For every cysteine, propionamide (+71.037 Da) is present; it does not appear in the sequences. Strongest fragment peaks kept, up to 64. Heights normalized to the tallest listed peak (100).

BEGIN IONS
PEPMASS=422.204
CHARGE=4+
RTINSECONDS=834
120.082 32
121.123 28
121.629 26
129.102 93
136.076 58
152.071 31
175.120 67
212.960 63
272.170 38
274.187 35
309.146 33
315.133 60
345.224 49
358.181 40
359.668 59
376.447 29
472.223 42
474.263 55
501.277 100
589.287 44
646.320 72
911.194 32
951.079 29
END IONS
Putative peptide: HPSHSATPAGPGDEVAR - very strong
PTMs: none; Intensity explained: 38%; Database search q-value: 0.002; Taxon: Bos taurus; Neutral mass: 1684.787 Da
Ions assigned:
175.12  y1
345.22  y3
474.26  y4
589.29  y5
646.32  y6
309.15  b6²⁺
359.67  b7²⁺
472.22  b10²⁺

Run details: Derived from Bos taurus. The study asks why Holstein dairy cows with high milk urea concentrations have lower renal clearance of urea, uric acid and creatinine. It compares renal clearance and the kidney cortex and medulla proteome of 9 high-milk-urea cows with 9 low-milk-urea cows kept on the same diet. Experimental condition: strain: German Holstein; material: kidney cortex and medulla; medium: total mixed ration, 15% crude protein. Proteins were subjected to digestion with trypsin. Instrument used: Q Exactive HF.